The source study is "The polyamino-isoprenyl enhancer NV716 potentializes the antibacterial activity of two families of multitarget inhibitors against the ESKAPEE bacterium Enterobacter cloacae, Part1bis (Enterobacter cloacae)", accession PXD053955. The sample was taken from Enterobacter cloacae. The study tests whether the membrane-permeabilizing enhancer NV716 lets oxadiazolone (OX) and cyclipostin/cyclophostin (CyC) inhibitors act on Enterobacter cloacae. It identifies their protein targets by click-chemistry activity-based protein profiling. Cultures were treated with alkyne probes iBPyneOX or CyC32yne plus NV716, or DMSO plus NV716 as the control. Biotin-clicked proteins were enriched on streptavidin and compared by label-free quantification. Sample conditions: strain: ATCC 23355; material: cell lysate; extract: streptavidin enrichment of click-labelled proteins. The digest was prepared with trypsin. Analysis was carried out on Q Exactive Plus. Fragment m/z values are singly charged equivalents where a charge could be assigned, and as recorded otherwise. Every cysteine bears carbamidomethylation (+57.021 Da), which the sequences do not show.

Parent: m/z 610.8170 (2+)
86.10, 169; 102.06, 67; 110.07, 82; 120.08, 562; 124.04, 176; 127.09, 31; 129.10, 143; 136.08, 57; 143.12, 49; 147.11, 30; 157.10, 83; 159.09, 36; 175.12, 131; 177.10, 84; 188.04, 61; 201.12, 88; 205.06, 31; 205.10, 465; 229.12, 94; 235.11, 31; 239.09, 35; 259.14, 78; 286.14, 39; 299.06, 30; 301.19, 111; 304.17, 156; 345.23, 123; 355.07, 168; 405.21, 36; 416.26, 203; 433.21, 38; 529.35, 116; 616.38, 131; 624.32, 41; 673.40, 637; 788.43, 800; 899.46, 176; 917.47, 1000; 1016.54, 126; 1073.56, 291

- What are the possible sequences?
  FGVEDGSIAGLR (99%)

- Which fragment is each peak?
  imm. L/I 86.10, imm. E 102.06, imm. F 120.08, internal GV-CO 129.10, internal GV 157.10, y(1) 175.12, a(2) 177.10, internal SI 201.12, b(2) 205.10, internal VE 229.12, internal GVE 286.14, b(3) 304.17, y(3) 345.23, a(4) 405.21, y(4) 416.26, b(4) 433.21, y(5) 529.35, y(6) 616.38, y(7) 673.40, y(8) 788.43, y(9)-H2O 899.46, y(9) 917.47, y(10) 1016.54, y(11) 1073.56

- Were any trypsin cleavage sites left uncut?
  None present.